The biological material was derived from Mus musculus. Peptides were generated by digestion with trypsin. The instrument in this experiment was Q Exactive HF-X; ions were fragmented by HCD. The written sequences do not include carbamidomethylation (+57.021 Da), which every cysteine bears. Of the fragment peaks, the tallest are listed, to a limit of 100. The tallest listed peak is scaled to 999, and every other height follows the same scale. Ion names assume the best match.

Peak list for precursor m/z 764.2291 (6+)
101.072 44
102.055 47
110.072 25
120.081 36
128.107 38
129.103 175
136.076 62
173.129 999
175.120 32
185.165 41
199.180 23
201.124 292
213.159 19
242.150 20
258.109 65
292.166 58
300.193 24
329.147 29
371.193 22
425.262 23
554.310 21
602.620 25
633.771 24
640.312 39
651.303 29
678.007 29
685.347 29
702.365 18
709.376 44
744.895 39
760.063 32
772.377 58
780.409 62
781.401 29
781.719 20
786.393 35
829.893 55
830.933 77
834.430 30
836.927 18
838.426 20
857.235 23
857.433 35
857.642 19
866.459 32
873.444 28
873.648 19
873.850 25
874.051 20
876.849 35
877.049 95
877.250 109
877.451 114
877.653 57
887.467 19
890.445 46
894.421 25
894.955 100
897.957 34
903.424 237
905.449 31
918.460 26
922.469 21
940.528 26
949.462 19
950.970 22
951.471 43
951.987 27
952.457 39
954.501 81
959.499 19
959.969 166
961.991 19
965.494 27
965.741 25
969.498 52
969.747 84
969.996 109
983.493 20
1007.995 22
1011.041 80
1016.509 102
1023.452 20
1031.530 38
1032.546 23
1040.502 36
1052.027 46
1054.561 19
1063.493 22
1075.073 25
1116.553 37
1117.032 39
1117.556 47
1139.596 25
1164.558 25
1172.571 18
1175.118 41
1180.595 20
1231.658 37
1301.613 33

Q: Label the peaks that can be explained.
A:
101.072 → Q immonium
102.055 → E immonium
110.072 → H immonium
120.081 → F immonium
136.076 → Y immonium
173.129 → a2
175.120 → y1
185.165 → internal IV-CO
201.124 → b2
213.159 → internal IV
242.150 → internal QL
258.109 → internal EQ
292.166 → internal YK
300.193 → b3
329.147 → internal QEA
371.193 → internal LEQ
425.262 → y3
554.310 → y4
602.620 → y14(3+)
640.312 → y15(3+)
651.303 → y10(2+)
678.007 → y16(3+)
685.347 → y5
772.377 → y12(2+)
786.393 → y6
829.893 → y13(2+)
873.444 → b8-NH3
894.421 → y14-H2O(2+)
903.424 → y14(2+)
905.449 → y22(3+)
949.462 → y7
950.970 → y15-H2O(2+)
951.471 → y15-H2O(2+) isotope
959.969 → y15(2+)
1007.995 → y16-NH3(2+)
1016.509 → y16(2+)
1052.027 → y17(2+)
1054.561 → b18(2+)
1063.493 → y8
1116.553 → y18(2+)
1139.596 → b29(3+)
1164.558 → y9
1175.118 → b20(2+)
1180.595 → y19(2+)
1231.658 → b11
1301.613 → y10

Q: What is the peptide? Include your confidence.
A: SIVDYKPSLDLLEQQHQLIQEALIFDNKHTNYTMEHIR, probability 0.99

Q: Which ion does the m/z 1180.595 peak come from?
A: Ion: y19(2+). m/z: 1180.595. Corresponds to the last 19 residues (QEALIFDNKHTNYTMEHIR), charge 2+.

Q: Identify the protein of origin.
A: Alpha-actinin-4 (Actn4, P57780), residues 697 to 734.

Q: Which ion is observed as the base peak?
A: m/z 173.129, ion a2, the first 2 residues (SI), charge 1+, minus CO.